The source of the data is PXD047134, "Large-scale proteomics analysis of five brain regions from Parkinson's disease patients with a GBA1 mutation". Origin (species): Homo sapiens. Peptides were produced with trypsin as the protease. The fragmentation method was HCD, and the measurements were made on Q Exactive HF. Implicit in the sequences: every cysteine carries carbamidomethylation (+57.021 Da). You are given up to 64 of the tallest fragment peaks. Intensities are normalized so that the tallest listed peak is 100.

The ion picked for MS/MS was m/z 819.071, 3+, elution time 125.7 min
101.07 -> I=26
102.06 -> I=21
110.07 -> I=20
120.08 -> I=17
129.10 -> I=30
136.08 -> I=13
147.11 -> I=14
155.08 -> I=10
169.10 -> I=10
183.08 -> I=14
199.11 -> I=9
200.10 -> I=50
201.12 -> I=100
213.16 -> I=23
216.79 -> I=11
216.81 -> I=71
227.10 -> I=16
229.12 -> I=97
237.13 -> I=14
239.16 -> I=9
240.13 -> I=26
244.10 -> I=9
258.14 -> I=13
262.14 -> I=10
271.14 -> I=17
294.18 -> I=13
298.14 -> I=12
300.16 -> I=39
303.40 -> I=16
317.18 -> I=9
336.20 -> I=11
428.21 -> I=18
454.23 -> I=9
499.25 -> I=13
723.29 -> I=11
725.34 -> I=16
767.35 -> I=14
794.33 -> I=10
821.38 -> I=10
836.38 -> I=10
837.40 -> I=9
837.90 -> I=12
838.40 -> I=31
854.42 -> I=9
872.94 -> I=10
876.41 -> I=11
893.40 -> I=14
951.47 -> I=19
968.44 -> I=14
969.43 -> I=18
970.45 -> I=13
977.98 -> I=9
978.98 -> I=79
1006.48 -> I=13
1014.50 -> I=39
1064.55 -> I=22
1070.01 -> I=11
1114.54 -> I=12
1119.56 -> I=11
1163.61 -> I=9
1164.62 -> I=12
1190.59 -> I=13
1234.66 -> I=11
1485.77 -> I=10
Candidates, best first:
#1 DLAQAPDMQGGHAVLIASEEQFK (near certain)
Molecular formula: C106H167N29O36S | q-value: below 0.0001 | Protein match: Lethal(2) giant larvae protein homolog 1 (LLGL1, Q15334) | Protein positions: 812-834
Explained peaks:
101.07: Imm-Q
102.06: Imm-E
110.07: Imm-H
120.08: Imm-F
129.10: y(1)-H2O
147.11: y(1)
169.10: int. AP
200.10: int. AQ
201.12: a(2)
213.16: int. VL
229.12: b(2)
271.14: int. AQA
294.18: y(2)
300.16: b(3)
428.21: b(4)
499.25: b(5)
767.35: y(6)
821.38: y(7)-NH3
838.40: y(7)
872.94: y(16)(2+)
951.47: y(8)
970.45: y(18)-NH3(2+)
978.98: y(18)(2+)
1014.50: y(19)(2+)
1064.55: y(9)
1070.01: y(20)-NH3(2+)
1163.61: y(10)
1164.62: y(10)+i
1234.66: y(11)
1485.77: y(14)